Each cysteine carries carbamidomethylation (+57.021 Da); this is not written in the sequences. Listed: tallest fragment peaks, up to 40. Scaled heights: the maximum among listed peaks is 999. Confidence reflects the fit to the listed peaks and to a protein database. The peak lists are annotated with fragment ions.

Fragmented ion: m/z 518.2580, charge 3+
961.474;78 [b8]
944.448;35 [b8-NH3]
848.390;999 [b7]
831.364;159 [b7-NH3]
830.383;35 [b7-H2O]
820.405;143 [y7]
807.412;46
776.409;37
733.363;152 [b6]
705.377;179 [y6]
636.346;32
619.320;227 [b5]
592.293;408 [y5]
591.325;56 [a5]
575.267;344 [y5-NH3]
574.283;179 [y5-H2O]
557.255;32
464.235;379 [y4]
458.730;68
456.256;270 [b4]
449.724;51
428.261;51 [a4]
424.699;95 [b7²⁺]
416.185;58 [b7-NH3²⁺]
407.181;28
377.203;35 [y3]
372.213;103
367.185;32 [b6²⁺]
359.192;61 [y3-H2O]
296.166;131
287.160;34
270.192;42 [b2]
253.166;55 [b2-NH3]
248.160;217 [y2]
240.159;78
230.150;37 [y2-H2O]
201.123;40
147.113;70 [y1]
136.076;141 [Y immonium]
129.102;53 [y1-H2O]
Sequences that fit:
1) LRGEYNDLQSETK - confident
Modifications: none
Formula: C65H105N19O25
Precursor error: -0.5 ppm
Matched intensity: 87%
Bond coverage: 10 of 12
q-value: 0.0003
Neutral mass: 1551.752 Da

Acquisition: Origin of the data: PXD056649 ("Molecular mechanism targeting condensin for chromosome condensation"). The specimen is from Saccharomyces cerevisiae. Recorded for this sample: material: recombinant full-length Sgo1 with condensin holo-complex; treatment: BS3 crosslinking; extract: gel band, GluC then trypsin digest. Protein digestion was performed with trypsin. Mass spectrometer: Orbitrap Fusion Lumos.